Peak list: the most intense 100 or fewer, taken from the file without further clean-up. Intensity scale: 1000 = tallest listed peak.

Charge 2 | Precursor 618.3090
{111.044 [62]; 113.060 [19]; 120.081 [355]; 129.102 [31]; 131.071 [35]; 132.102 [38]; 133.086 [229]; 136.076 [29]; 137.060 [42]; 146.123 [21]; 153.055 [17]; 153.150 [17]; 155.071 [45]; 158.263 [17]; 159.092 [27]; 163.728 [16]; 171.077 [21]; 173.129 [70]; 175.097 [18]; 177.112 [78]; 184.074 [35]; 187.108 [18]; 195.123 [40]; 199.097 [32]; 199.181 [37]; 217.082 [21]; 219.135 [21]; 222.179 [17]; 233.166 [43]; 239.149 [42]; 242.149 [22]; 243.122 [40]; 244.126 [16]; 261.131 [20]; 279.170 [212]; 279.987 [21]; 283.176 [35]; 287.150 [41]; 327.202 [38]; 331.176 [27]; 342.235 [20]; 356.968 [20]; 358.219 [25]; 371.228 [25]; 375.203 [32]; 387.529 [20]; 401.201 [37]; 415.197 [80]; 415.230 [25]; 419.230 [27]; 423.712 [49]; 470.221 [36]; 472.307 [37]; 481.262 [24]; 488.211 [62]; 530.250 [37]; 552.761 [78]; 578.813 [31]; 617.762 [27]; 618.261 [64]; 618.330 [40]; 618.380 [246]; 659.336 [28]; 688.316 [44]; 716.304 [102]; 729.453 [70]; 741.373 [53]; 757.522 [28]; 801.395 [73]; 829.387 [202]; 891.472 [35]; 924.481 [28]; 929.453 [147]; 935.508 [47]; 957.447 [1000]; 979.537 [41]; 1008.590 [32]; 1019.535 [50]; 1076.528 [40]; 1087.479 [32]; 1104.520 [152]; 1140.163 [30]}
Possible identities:
#1 SEDRPMLQFL (confident, 99%)
Formula: C54H86N14O17S
Mass error: +1.5 ppm
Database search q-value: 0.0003
Organism: Homo sapiens
Order taken from the database: S1-E2, D3-R4, P5-M6
Fragment assignments: 120.081: F immonium; 132.102: y1; 217.082: b2; 242.149: LQ internal; 279.170: y2; 415.197: b7++; 470.221: b8-H2O++; 488.211: b4; 552.761: b9++; 716.304: b6; 801.395: a7; 829.387: b7; 929.453: a8; 957.447: b8; 1019.535: y8; 1087.479: b9-NH3; 1104.520: b9

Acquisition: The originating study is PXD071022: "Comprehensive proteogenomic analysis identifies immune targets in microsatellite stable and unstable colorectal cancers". The analysed material came from Homo sapiens. The sample: material: primary tumor tissue (colon); clinical group: colorectal adenocarcinoma; extract: HLA class I peptides (W6/32 immunoprecipitation). The peptides were measured without protease digestion. Acquisition instrument: Orbitrap Ascend.